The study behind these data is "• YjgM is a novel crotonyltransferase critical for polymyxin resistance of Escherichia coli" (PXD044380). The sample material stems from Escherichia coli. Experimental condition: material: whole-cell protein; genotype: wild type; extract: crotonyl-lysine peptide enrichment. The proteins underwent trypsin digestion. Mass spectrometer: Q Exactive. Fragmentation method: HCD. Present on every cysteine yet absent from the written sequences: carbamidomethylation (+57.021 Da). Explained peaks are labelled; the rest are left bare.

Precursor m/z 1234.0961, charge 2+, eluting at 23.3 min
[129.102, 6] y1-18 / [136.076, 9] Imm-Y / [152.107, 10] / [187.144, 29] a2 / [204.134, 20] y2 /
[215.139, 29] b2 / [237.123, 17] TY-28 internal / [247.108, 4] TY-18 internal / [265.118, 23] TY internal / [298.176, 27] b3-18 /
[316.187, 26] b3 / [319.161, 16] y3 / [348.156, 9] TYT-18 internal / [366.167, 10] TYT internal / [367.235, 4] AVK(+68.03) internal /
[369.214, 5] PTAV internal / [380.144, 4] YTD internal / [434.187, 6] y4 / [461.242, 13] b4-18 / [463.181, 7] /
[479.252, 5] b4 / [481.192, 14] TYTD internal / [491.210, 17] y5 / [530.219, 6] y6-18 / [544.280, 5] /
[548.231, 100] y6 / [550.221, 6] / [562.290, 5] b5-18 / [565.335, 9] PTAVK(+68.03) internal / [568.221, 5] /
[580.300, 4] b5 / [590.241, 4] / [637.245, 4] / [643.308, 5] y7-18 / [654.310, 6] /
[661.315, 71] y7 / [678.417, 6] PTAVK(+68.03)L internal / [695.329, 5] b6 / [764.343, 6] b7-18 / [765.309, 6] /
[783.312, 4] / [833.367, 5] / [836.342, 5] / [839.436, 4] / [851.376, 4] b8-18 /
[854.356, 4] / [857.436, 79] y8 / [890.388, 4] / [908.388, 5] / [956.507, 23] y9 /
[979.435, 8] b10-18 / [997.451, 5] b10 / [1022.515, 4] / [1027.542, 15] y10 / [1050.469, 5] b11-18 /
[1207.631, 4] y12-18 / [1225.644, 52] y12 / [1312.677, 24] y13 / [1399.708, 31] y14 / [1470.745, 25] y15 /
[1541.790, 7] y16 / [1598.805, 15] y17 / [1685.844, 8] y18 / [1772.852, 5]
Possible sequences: {"TITYTDSSGAASSPTAVK(+68.03)LGGDDGK": 0.99}
Modified residues: crotonylation on K18
Formula: C104H167N27O42
Calculated mass: 2466.1762 Da
Precursor mass error: +0.6 ppm
Matched intensity: 90%
Cleavages seen: 21 of 24
Protein match: Flagellin (fliC, P04949)
Species: Escherichia coli
Neutral mass: 2466.178 Da
Order not shown by the fragments: T1-I2, P14-T15, G24-K25